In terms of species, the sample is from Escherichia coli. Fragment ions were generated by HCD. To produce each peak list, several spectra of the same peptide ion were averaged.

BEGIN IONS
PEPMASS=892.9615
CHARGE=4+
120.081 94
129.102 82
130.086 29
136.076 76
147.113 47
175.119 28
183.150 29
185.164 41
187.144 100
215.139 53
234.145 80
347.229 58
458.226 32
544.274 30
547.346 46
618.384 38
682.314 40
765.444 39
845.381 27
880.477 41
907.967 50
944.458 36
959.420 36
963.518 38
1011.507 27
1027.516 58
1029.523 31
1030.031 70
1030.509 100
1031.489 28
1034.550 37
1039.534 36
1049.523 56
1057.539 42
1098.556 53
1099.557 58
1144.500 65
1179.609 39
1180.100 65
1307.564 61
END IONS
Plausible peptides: {"KVDDN[Deamidated]TVQFVLTRPEAPFLADLAM[Oxidation]DFASILSK": "very likely"}
Molecular formula: C161H254N38O51S
Monoisotopic mass: 3567.8171 Da
Cleavages seen: 13 of 31
Residues the ladder does not order: K1-D4, N5-A16, P17-F18, L19-D21, S28-I29
Peak annotations:
120.081 → F immonium
129.102 → y1-H2O
130.086 → y1-NH3
147.113 → y1
187.144 → LT-CO internal
215.139 → LT internal
234.145 → y2
347.229 → y3
458.226 → b4
544.274 → PFLAD internal
547.346 → y5
618.384 → y6
765.444 → y7
880.477 → y8
907.967 → b16^2+
963.518 → y9-CH4SO
1027.516 → y9
1030.031 → b18^2+
1034.550 → y10-CH4SO
1098.556 → y10
1099.557 → y10 13C
1179.609 → b21^2+
1180.100 → b21^2+ 13C